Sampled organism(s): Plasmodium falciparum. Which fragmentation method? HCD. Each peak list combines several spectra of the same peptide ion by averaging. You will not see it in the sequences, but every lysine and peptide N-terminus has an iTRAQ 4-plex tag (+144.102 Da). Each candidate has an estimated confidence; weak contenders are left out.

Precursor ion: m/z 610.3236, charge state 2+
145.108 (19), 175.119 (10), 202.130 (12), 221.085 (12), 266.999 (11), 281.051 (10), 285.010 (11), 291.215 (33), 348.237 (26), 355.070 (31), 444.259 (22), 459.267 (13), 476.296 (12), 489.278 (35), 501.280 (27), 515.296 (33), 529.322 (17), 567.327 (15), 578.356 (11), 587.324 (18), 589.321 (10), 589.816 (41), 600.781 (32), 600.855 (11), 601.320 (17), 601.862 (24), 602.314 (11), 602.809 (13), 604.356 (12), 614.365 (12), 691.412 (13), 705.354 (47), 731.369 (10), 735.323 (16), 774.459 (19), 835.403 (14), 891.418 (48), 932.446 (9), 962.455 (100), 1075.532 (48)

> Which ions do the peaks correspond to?
y9 at 962.46 | y8 at 891.42 | y6 at 705.35 | y4 at 489.28 | b4 at 515.30 | whole tag at 145.11 | precursor-H2O++ at 601.32 | b6 at 731.37 | y1 at 175.12 | b8 at 932.45

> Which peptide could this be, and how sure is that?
{"LAGESESNLR": 0.99}

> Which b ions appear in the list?
b4, b6 and b8.

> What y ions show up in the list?
y1, y4, y6, y8 and y9.